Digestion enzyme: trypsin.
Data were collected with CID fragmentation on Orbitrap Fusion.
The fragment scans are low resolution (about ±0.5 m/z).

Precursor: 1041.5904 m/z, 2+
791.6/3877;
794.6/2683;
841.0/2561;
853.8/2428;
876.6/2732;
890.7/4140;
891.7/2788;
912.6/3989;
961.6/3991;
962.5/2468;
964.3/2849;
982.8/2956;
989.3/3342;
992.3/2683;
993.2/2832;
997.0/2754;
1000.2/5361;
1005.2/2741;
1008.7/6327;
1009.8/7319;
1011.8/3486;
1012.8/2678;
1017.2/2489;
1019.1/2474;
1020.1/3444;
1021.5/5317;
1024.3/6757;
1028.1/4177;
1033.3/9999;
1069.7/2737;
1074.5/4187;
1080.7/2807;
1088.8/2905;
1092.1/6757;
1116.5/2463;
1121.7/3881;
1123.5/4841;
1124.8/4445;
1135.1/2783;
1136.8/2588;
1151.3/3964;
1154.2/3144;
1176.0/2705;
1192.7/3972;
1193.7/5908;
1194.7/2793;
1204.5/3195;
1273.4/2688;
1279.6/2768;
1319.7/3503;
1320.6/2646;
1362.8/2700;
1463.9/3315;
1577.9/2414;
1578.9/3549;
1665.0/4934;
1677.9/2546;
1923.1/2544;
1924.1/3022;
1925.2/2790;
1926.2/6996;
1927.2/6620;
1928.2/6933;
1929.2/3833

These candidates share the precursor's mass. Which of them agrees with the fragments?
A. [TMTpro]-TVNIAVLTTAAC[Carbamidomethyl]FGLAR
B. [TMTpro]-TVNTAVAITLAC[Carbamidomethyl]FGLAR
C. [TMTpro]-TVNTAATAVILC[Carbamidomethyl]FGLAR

Candidate B: [TMTpro]-TVNTAVAITLAC[Carbamidomethyl]FGLAR.

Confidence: 0.99
Fragment assignments: b5+ 791.6, y7+ 794.6, b6+ 890.7, b6+ iso1 891.7, b7+ 961.6, b7+ iso1 962.5, y9+ 1008.7, b8+ 1074.5, y10+ 1121.7, y11+ 1192.7, y13+ 1362.8, y14+ 1463.9, y15+ 1577.9